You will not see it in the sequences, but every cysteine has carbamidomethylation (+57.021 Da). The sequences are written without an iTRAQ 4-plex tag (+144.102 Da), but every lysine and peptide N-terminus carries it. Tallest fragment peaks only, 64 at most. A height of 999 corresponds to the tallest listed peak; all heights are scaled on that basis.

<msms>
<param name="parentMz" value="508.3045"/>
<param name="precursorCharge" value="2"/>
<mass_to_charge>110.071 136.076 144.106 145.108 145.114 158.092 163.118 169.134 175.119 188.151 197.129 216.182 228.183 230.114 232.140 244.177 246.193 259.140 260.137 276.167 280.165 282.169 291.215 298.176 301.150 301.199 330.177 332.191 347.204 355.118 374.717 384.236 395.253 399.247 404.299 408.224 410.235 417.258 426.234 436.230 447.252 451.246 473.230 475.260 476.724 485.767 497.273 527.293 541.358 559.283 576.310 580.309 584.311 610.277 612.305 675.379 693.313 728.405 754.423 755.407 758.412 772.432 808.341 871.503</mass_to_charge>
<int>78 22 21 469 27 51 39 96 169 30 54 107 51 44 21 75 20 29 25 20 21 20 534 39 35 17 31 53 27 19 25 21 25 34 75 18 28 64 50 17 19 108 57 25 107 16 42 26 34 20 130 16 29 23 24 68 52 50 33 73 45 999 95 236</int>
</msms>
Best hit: VPVTQATR
P(correct): 99%
Alternatives: none
PTMs: only the fixed ones | Molecular formula: C41[13C]3H78N13[15N]O13 | Calculated monoisotopic mass: 1014.5944 Da | Share of listed intensity explained: 51% | Cleavages seen: 7 of 7 | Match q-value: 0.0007 | Taxon: Mus musculus | Order taken from the database: none
Peaks accounted for:
y1 +R: 175.12
y2 +T: 276.17
y3 +A: 347.20
y4 +Q: 475.26
y5 +T: 576.31
y6 +V: 675.38
y7 +P: 772.43
b1 +V: 244.18
y1-17: 158.09
y2-17: 259.14
y3-17: 330.18
y5-17: 559.28
y7-18: 754.42
y7-17: 755.41
a1: 216.18
internal PVT-18: 280.17
internal PVT: 298.18
internal TQA: 301.15
internal PVTQ: 426.23
internal PVTQA: 497.27
whole tag: 145.11

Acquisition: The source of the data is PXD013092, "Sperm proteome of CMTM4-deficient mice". Material from Mus musculus was analysed. The sample: material: sperm; itraq mix: Cmtm4 knockout and wild type. Cleaved with trypsin. MS instrument: Q Exactive.